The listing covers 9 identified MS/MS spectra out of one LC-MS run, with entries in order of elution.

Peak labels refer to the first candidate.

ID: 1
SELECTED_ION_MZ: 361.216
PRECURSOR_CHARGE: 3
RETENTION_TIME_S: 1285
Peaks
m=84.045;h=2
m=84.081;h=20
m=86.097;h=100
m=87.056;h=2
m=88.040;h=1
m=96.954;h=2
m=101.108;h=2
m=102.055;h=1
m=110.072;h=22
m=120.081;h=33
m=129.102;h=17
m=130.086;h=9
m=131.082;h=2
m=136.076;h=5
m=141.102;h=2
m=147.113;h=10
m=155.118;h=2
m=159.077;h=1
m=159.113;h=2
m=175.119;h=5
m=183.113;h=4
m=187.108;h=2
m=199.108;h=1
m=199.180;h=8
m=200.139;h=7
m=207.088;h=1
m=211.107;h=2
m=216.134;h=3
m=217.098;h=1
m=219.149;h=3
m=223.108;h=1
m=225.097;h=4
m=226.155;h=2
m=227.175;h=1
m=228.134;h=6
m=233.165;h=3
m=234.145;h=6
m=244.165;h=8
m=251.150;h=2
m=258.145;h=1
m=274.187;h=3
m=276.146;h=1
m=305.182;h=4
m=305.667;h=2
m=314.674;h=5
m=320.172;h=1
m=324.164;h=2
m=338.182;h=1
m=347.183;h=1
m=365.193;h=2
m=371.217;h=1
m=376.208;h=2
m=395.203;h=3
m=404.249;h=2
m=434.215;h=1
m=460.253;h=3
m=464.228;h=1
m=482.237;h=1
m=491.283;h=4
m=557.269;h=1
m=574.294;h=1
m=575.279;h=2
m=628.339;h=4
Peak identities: 147.113 y1; 234.145 y2; 305.182 y3; 404.249 y4; 491.283 y5; 628.339 y6; 314.674 y6++; 371.217 y7++; 227.175 b2; 129.102 y1-H2O; 130.086 y1-NH3; 216.134 y2-H2O; 305.667 y6-H2O++; 199.180 a2; 131.082 internal AS-CO; 159.077 internal AS; 159.113 internal SV-CO; 187.108 internal SV; 200.139 internal LN-CO; 207.088 internal HS-H2O; 225.097 internal HS; 228.134 internal LN; 251.150 internal LH; 258.145 internal SVA; 320.172 internal LHS-H2O; 324.164 internal HSV; 338.182 internal LHS; 365.193 internal NLH; 395.203 internal HSVA; 84.081 immonium K-NH3; 86.097 immonium L/I; 87.056 immonium N; 101.108 immonium K; 110.072 immonium H
Shortlist: {"LLNLHSVASK": 0.99}
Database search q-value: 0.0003 | Residues the ladder does not order: none

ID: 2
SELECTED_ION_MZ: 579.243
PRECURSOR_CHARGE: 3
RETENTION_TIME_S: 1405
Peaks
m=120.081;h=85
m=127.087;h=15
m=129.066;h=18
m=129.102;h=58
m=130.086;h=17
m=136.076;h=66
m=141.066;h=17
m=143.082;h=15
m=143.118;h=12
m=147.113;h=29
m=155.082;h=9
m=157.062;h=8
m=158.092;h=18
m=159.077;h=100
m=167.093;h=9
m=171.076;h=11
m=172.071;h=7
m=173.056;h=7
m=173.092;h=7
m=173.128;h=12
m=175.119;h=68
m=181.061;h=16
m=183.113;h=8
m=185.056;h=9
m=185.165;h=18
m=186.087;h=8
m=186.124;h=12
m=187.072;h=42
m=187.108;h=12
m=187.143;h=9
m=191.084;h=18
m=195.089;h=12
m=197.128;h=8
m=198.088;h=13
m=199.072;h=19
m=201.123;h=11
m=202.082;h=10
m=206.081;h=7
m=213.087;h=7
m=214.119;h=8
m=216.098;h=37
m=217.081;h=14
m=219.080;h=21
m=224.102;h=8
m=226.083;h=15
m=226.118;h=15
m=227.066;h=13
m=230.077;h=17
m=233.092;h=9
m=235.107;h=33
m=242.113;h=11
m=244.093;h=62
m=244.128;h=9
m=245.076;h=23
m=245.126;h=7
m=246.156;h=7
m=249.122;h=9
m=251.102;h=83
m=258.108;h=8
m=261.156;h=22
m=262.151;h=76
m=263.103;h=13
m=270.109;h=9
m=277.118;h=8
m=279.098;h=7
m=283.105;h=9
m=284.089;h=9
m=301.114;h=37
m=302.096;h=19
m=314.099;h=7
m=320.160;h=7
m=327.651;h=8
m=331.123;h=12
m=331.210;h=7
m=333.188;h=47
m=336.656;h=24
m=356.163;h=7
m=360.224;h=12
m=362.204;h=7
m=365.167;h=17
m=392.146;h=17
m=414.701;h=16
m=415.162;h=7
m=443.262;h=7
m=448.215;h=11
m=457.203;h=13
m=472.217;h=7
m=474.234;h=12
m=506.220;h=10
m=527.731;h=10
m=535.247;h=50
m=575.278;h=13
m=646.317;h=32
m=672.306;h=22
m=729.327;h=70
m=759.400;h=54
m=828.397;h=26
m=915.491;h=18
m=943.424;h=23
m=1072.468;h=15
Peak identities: 175.119 y1; 246.156 y2; 333.188 y3; 448.215 y4; 535.247 y5; 672.306 y6; 336.656 y6++; 729.327 y7; 365.167 y7++; 828.397 y8; 414.701 y8++; 943.424 y9; 472.217 y9++; 1072.468 y10; 187.072 b2; 158.092 y1-NH3; 216.098 y4-NH3++; 327.651 y6-H2O++; 356.163 y7-H2O++; 527.731 y10-H2O++; 270.109 b3-H2O; 159.077 a2; 331.123 internal TND; 392.146 internal DFE; 120.081 immonium F
Shortlist: {"DATNDFEDVGHSDSAR": 0.99}
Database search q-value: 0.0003 | Residues the ladder does not order: D1-A2, T3-F6
Probably co-isolated: NEGVLATPDSR, charge 2, m/z 579.79; its peaks: 244.093 b2; 262.151 y2; 301.114 b3; 474.234 y4; 575.278 y5; 646.317 y6; 759.400 y7; 915.491 y9

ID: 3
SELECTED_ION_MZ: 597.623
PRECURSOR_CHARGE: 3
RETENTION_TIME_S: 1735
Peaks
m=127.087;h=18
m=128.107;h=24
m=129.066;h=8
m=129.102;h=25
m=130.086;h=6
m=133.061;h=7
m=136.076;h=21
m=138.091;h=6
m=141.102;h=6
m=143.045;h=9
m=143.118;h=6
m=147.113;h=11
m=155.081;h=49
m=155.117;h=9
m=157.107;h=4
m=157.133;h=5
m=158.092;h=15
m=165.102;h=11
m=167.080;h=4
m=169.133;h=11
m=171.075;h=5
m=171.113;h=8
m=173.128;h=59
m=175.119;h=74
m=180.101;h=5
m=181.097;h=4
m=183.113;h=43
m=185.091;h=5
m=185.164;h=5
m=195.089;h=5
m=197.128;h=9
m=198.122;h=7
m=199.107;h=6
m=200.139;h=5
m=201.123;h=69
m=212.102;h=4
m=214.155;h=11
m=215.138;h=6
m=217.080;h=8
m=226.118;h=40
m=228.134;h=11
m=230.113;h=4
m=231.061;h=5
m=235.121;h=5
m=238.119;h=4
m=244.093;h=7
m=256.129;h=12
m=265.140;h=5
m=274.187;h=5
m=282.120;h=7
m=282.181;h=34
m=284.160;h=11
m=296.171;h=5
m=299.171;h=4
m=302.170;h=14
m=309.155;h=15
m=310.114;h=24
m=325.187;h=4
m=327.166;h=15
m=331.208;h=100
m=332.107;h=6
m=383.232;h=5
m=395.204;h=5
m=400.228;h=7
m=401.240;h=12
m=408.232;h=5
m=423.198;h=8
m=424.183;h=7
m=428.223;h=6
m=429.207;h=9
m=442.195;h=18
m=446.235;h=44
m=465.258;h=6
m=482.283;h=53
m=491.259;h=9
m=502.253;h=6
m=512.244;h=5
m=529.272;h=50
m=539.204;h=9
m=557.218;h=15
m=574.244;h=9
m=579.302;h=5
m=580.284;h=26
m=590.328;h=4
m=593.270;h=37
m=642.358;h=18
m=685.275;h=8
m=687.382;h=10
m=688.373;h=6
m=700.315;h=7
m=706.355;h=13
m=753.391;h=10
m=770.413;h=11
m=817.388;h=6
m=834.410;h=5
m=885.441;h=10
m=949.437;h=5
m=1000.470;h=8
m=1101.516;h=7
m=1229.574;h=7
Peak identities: 175.119 y1; 274.187 y2; 331.208 y3; 446.235 y4; 593.270 y5; 706.355 y6; 834.410 y7; 949.437 y8; 201.123 b2; 401.240 b4; 157.107 y1-H2O; 158.092 y1-NH3; 428.223 y4-H2O; 429.207 y4-NH3; 529.272 y5-CH4SO; 642.358 y6-CH4SO; 770.413 y7-CH4SO; 817.388 y7-NH3; 885.441 y8-CH4SO; 1000.470 y9-CH4SO; 1101.516 y10-CH4SO; 1229.574 y12-CH4SO; 183.113 b2-H2O; 282.181 b3-H2O; 383.232 b4-H2O; 173.128 a2; 212.102 internal GAT-H2O; 226.118 internal PGA; 230.113 internal GAT; 238.119 internal TPG-H2O; 256.129 internal TPG; 284.160 internal TVT-H2O; 302.170 internal TVT; 327.166 internal TPGA; 332.107 internal TDD; 442.195 internal PGATD; 557.218 internal PGATDD
Shortlist: {"VTVTPGATDDQIM(ox)DGVR": 0.99}
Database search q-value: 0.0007 | Residues the ladder does not order: V1-T2, V3-T4, P5-D9

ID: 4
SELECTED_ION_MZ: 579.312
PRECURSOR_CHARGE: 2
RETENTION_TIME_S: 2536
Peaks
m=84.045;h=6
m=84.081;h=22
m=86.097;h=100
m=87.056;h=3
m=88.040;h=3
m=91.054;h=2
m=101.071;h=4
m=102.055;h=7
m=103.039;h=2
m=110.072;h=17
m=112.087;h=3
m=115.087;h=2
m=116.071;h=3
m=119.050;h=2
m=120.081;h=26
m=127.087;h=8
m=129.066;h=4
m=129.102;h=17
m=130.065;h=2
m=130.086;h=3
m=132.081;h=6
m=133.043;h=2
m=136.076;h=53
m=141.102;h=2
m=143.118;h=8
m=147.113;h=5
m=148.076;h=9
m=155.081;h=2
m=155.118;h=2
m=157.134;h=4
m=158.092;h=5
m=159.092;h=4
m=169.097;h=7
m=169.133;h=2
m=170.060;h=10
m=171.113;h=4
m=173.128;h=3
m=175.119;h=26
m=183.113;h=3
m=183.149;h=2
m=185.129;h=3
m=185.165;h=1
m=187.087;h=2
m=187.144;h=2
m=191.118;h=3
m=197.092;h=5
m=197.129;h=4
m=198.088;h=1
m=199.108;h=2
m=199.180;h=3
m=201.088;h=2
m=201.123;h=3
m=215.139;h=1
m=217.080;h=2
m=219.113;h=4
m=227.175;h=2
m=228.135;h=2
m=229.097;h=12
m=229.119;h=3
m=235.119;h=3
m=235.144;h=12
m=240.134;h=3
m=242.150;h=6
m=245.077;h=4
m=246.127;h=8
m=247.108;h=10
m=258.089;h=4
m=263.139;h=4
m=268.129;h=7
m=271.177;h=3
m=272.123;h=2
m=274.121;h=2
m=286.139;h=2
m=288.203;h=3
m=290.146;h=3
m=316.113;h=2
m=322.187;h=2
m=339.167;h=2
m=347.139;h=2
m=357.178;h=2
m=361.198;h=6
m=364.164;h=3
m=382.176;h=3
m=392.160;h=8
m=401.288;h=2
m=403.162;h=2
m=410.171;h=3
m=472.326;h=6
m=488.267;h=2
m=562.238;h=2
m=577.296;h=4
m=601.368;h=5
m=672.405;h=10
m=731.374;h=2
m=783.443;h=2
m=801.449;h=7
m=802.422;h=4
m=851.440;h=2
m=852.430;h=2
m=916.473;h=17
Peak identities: 175.119 y1; 288.203 y2; 401.288 y3; 472.326 y4; 601.368 y5; 672.405 y6; 801.449 y7; 916.473 y8; 129.066 b2; 242.150 b3; 357.178 b4; 158.092 y1-NH3; 271.177 y2-NH3; 783.443 y7-H2O; 339.167 b4-H2O; 101.071 a2; 272.123 internal AEA; 286.139 internal GID; 316.113 internal DEA; 84.045 immonium E-H2O; 86.097 immonium L/I; 88.040 immonium D; 102.055 immonium E; 112.087 immonium R-NH3
Shortlist: {"AGIDEAEALIR": 0.99}
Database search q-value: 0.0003 | Residues the ladder does not order: A1-G2

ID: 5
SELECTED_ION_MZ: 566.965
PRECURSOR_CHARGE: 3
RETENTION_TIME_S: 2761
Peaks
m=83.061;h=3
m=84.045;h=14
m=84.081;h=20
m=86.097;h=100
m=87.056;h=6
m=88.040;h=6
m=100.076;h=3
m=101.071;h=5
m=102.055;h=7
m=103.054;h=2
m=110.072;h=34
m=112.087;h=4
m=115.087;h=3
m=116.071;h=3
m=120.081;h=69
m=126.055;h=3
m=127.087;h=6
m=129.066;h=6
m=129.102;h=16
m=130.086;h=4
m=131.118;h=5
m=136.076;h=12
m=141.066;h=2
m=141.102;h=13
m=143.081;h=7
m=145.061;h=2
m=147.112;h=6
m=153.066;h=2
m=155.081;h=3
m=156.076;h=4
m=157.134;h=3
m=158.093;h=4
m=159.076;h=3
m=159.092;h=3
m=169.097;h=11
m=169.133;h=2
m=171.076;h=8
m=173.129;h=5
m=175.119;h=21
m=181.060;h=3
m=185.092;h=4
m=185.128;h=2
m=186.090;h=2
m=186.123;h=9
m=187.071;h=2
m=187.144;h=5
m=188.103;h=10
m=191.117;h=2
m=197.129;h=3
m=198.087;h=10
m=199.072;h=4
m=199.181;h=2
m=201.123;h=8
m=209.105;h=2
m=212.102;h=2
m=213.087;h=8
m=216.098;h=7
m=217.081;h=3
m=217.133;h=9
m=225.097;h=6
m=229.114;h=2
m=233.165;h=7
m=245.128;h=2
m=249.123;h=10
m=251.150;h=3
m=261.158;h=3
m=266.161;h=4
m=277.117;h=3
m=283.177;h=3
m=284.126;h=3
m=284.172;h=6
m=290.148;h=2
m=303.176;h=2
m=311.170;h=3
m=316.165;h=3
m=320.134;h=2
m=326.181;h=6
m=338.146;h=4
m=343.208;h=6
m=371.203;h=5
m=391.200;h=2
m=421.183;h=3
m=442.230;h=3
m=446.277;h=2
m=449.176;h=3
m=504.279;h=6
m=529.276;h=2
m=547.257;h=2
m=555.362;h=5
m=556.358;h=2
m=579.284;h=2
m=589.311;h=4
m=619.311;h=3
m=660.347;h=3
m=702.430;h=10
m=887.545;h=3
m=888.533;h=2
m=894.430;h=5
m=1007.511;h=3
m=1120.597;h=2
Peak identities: 175.119 y1; 391.200 y3; 504.279 y4; 619.311 y5; 894.430 y7; 1007.511 y8; 1120.597 y9; 442.230 b4; 579.284 b5; 290.148 b5++; 158.093 y1-NH3; 589.311 b10-H2O++; 320.134 internal EAH-H2O; 338.146 internal EAH; 84.045 immonium E-H2O; 86.097 immonium L/I; 88.040 immonium D; 101.071 immonium Q; 102.055 immonium E; 110.072 immonium H; 112.087 immonium R-NH3; 120.081 immonium F
Shortlist: {"IQEAHLIFQDLSER": 0.99}
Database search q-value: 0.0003 | Residues the ladder does not order: I1-A4, F8-Q9, S12-E13

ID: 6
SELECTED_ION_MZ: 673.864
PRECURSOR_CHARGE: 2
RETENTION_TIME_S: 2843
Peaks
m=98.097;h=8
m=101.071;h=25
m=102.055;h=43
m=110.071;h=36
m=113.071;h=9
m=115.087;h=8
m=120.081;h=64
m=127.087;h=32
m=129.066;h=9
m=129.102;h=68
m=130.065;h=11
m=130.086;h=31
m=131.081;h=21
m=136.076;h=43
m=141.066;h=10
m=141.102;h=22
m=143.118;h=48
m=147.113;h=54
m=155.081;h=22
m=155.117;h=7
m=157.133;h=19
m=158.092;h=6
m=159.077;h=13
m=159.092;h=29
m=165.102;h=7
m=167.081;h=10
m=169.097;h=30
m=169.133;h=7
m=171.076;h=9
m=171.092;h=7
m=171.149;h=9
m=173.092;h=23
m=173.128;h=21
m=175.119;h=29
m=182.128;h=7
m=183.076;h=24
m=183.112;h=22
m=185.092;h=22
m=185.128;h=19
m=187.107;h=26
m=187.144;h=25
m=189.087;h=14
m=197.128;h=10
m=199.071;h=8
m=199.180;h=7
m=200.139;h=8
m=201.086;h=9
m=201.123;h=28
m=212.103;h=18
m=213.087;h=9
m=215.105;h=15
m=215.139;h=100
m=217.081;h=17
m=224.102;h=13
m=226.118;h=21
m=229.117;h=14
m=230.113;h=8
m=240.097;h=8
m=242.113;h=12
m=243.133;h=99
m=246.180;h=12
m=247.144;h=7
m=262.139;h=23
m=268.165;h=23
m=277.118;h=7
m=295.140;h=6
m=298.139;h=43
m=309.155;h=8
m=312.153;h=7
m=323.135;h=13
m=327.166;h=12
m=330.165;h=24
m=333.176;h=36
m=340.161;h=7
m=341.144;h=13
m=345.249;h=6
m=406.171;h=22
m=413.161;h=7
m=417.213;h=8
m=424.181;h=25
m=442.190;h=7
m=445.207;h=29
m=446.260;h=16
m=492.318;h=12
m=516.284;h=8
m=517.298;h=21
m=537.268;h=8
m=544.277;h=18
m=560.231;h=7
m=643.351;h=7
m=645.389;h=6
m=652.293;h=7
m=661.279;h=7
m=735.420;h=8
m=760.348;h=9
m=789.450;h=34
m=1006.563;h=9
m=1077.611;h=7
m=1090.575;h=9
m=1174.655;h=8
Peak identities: 147.113 y1; 246.180 y2; 345.249 y3; 492.318 y4; 789.450 y7; 243.133 b2; 129.102 y1-H2O; 130.086 y1-NH3; 215.139 a2; 298.139 internal PAE; 312.153 internal EVT-H2O; 330.165 internal EVT; 445.207 internal PAEF; 544.277 internal PAEFV; 102.055 immonium E; 120.081 immonium F
Shortlist: {"IEVTDPAEFVVK": 0.99}
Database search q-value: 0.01 | Residues the ladder does not order: I1-E2, V3-D5, P6-E8

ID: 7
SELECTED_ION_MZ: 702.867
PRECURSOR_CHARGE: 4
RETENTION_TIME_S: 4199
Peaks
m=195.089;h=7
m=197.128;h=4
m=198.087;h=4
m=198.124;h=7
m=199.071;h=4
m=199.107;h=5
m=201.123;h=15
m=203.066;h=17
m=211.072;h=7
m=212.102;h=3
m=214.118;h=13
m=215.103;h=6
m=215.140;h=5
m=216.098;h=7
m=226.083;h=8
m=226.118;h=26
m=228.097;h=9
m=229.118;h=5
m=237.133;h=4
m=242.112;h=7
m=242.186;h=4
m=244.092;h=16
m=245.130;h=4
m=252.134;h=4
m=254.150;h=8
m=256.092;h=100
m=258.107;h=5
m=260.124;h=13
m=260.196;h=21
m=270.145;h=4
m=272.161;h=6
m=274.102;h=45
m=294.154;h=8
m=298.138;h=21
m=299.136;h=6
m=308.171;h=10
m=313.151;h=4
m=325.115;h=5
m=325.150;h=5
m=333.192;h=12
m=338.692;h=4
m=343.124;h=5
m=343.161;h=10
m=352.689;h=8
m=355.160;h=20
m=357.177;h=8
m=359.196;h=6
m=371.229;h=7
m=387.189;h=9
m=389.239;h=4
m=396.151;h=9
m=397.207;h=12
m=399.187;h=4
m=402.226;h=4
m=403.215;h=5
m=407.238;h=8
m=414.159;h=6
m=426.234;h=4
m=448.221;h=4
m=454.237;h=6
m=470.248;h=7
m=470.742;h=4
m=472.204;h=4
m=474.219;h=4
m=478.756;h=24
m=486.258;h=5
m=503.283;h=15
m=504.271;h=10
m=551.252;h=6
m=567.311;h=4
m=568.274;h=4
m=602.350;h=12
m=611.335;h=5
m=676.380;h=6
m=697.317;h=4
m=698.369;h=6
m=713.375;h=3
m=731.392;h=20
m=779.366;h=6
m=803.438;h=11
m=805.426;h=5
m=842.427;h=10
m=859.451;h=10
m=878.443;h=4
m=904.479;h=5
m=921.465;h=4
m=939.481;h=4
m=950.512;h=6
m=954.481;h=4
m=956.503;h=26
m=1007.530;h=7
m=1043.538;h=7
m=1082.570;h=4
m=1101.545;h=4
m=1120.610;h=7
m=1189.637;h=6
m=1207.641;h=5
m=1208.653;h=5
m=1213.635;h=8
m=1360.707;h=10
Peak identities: 260.196 y2; 389.239 y3; 503.283 y4; 602.350 y5; 731.392 y6; 859.451 y7; 956.503 y8; 478.756 y8++; 1043.538 y9; 1213.635 y11; 1360.707 y12; 203.066 b2; 274.102 b3; 387.189 b4; 474.219 b5; 242.186 y2-H2O; 371.229 y3-H2O; 486.258 y4-NH3; 713.375 y6-H2O; 842.427 y7-NH3; 939.481 y8-NH3; 256.092 b3-H2O; 195.089 internal GH; 198.124 internal PQ-CO; 199.107 internal TP; 201.123 internal IS; 214.118 internal VN; 216.098 internal NE-CO; 226.083 internal NE-H2O; 226.118 internal PQ; 229.118 internal EV; 237.133 internal HV; 242.112 internal SAT-H2O; 244.092 internal NE; 252.134 internal ATP-H2O; 254.150 internal SAI-H2O; 258.107 internal QE; 260.124 internal SAT; 270.145 internal ATP; 272.161 internal SAI; 294.154 internal GHV; 298.138 internal PAE; 308.171 internal LGH; 313.151 internal SPQ; 325.150 internal EVN-H2O; 343.161 internal EVN; 355.160 internal PQE; 357.177 internal QEV; 397.207 internal PAEV; 399.187 internal TPAE; 407.238 internal VLGH; 426.234 internal LSPQ; 472.204 internal EVNE; 567.311 internal PAEVLG; 568.274 internal PQEVN; 697.317 internal PQEVNE
Shortlist: {"DSAISATPAEVLGHVFGLSPQEVNELK": 0.99}
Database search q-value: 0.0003 | Residues the ladder does not order: D1-S2, A6-V15, G17-L18, L26-K27

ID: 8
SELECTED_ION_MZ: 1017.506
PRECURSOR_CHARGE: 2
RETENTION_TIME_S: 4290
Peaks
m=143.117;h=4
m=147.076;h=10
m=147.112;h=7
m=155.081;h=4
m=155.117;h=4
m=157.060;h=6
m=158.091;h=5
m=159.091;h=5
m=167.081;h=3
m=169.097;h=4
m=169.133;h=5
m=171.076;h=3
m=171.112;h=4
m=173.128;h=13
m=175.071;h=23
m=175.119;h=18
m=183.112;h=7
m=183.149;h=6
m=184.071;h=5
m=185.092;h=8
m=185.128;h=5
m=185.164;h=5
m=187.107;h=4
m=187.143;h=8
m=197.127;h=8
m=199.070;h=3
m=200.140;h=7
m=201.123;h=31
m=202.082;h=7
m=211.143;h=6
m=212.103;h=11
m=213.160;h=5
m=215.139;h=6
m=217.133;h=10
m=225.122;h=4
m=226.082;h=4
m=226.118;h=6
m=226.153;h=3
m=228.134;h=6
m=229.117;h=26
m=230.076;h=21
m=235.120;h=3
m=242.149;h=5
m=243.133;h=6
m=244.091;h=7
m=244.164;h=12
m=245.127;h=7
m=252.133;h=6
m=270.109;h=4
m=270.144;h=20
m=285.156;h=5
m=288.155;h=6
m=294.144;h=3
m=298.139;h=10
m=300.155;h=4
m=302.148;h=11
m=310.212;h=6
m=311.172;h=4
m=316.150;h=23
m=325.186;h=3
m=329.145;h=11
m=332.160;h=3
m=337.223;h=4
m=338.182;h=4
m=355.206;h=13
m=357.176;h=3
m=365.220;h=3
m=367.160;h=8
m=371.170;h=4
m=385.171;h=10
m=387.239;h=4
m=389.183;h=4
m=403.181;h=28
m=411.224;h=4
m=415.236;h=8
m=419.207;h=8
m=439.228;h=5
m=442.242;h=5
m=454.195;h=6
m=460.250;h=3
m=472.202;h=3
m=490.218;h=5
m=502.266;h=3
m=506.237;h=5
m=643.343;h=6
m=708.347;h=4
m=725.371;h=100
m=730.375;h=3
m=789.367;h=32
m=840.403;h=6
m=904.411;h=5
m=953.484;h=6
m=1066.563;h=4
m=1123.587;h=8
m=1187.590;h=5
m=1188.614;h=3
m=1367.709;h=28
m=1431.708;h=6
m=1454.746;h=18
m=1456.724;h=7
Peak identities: 175.119 y1; 419.207 y3; 506.237 y4; 789.367 y6; 904.411 y7; 1187.590 y10; 1431.708 y12; 175.071 b2; 288.155 b3; 403.181 b4; 158.091 y1-NH3; 355.206 y3-CH4SO; 442.242 y4-CH4SO; 725.371 y6-CH4SO; 840.403 y7-CH4SO; 953.484 y8-CH4SO; 1066.563 y9-CH4SO; 1123.587 y10-CH4SO; 1367.709 y12-CH4SO; 1454.746 y13-CH4SO; 157.060 b2-H2O; 270.144 b3-H2O; 385.171 b4-H2O; 147.076 a2; 298.139 internal SID-H2O; 302.148 internal PFG; 316.150 internal SID; 332.160 internal SPF; 371.170 internal PWS; 389.183 internal SPFG; 415.236 internal PFGL; 643.343 internal PFGLLD; 159.091 immonium W
Shortlist: {"SSIDISPFGLLDPWSPM(ox)R": 0.98}
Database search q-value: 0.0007 | Residues the ladder does not order: I5-S6, P7-F8, G9-L11, P13-W14, P16-M17

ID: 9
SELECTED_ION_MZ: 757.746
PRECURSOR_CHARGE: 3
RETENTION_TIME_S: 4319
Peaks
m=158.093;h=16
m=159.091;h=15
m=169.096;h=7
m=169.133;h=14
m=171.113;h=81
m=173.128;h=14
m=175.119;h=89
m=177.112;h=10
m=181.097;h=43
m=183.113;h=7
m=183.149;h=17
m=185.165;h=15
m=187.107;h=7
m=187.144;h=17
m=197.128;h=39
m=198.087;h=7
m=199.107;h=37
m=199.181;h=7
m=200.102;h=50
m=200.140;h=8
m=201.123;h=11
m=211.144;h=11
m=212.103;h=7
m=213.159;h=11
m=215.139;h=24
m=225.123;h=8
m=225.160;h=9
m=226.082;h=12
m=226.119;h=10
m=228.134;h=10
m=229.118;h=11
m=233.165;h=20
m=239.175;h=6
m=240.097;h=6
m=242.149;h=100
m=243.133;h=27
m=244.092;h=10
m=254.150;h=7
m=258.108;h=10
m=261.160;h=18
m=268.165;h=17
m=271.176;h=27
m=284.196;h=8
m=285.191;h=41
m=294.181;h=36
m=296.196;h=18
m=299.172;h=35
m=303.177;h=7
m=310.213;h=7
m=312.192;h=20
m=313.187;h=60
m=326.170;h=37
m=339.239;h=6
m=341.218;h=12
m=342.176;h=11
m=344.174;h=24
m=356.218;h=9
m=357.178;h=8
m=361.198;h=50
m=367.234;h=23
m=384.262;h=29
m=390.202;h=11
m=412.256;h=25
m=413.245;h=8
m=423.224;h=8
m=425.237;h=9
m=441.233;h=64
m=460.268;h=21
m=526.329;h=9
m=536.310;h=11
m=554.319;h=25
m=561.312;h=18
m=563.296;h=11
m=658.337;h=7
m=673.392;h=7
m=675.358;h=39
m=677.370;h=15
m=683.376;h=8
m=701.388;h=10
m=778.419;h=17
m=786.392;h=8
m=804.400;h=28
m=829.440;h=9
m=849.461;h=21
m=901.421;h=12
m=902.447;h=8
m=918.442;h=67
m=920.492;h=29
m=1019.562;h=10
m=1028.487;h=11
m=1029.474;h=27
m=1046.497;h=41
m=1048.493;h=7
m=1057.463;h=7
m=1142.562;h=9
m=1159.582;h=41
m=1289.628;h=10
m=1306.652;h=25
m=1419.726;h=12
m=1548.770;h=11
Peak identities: 175.119 y1; 361.198 y2; 460.268 y3; 561.312 y4; 675.358 y5; 804.400 y6; 918.442 y7; 1046.497 y8; 1159.582 y9; 1306.652 y10; 1419.726 y11; 1548.770 y12; 171.113 b2; 242.149 b3; 313.187 b4; 412.256 b5; 158.093 y1-NH3; 344.174 y2-NH3; 658.337 y5-NH3; 786.392 y6-H2O; 901.421 y7-NH3; 1028.487 y8-H2O; 1029.474 y8-NH3; 1142.562 y9-NH3; 1289.628 y10-NH3; 285.191 a4; 384.262 a5; 169.133 internal VP-CO; 173.128 internal TV-CO; 181.097 internal PT-H2O; 183.113 internal TV-H2O; 187.144 internal TI-CO; 197.128 internal VP; 199.107 internal PT; 200.102 internal GAA; 201.123 internal TV; 215.139 internal TI; 225.123 internal IE-H2O; 226.082 internal NE-H2O; 233.165 internal LF-CO; 243.133 internal IE; 244.092 internal NE; 261.160 internal LF; 268.165 internal AVP; 294.181 internal PTI-H2O; 299.172 internal GAAV; 312.192 internal PTI; 356.218 internal IEL; 390.202 internal ELF; 441.233 internal PTIE; 554.319 internal PTIEL; 701.388 internal PTIELF; 159.091 immonium W
Shortlist: {"LGAAVPTIELFLQNENTVWR": 0.99}
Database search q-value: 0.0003 | Residues the ladder does not order: L1-G2, P6-I8

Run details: Digestion enzyme: trypsin. Fragmented by HCD.